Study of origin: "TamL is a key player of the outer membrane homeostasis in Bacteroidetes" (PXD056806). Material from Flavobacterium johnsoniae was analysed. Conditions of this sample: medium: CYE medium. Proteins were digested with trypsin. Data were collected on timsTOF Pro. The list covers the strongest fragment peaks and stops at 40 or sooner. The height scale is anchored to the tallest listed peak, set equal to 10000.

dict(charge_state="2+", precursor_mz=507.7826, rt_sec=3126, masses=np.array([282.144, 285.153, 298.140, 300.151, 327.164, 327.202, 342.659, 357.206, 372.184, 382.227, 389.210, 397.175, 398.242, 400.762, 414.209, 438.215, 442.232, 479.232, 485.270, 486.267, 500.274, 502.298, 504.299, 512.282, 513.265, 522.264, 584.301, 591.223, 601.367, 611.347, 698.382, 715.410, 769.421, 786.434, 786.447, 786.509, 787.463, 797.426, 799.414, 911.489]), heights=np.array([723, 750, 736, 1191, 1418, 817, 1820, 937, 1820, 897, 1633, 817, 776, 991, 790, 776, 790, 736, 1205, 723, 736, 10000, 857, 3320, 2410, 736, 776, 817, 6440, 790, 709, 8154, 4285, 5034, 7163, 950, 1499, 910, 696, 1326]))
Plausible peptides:
1. DLANVLNAGK (0.99)
Theoretical neutral mass: 1013.5506 Da
Error: +0.1 ppm
Matched intensity: 60%
Backbone bonds with an ion: 5 of 9
Precursor neutral mass: 1013.551 Da
Order not shown by the fragments: D1-L2, N7-K10
Annotated peaks:
389.21  y4
502.30  y5
601.37  y6
715.41  y7
786.45  y8
513.27  b5
372.18  y4-NH3
485.27  y5-NH3
698.38  y7-NH3
769.42  y8-NH3
282.14  b3-H2O
397.18  b4-NH3
327.20  internal NVL
398.24  internal LANV